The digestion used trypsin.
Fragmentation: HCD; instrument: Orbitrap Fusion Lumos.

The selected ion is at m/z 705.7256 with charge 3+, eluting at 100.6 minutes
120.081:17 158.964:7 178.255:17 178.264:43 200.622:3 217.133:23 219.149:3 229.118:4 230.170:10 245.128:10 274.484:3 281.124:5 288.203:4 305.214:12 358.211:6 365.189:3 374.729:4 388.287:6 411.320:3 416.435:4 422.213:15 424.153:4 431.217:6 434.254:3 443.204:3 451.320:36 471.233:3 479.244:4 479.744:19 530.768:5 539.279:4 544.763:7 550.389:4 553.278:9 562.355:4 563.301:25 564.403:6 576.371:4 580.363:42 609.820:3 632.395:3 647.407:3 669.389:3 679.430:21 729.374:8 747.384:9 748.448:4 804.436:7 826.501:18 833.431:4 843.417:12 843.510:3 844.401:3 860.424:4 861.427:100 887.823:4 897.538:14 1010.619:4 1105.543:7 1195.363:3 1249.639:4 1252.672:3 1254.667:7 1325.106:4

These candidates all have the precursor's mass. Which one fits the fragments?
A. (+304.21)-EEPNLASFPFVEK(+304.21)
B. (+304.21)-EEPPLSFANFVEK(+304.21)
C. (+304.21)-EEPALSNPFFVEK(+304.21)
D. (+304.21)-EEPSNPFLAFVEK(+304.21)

D, namely (+304.21)-EEPSNPFLAFVEK(+304.21). Compare the matched b and y ions: 6 for A, 6 for B, 6 for C and 11 for D.

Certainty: 99%
Interpreted peaks: y1 (451.320), y2 (580.363), y3 (679.430), y4 (826.501), y5 (897.538), y6 (1010.619), b1 (434.254), b2 (563.301), b4 (747.384), b5 (861.427), b7 (1105.543), y2-H2O (562.355), b4-H2O (729.374), b5-H2O (843.417), b5-NH3 (844.401), a5 (833.431), int(PF-CO) (217.133), int(VE) (229.118), int(PF) (245.128), int(PFL) (358.211), Imm-F (120.081), whole tag (305.214)